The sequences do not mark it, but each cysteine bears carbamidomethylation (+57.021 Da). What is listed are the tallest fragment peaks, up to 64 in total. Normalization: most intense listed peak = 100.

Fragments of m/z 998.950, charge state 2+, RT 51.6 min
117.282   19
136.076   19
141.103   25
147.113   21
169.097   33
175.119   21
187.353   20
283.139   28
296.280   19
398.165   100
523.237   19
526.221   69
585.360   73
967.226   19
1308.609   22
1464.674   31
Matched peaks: 398.165 b4, 585.360 y5, 526.221 b6, 169.097 b2, 283.139 b3, 141.103 a2, 1308.609 y11, 147.113 y1, 136.076 imm. Y
Peptide matches:
* [+26.0157]-AANDAGYFNDEM[+15.9949]APIEVK (0.40)
Measured neutral mass: 1995.885 Da

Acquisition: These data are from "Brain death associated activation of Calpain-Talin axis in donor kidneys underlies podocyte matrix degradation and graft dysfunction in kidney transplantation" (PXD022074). The sample was obtained from Homo sapiens. Conditions of this sample: run type: fraction series; material: kidney cortex biopsy, pooled; fraction: gel slice 15. Protease: trypsin. Data acquired on Q Exactive HF.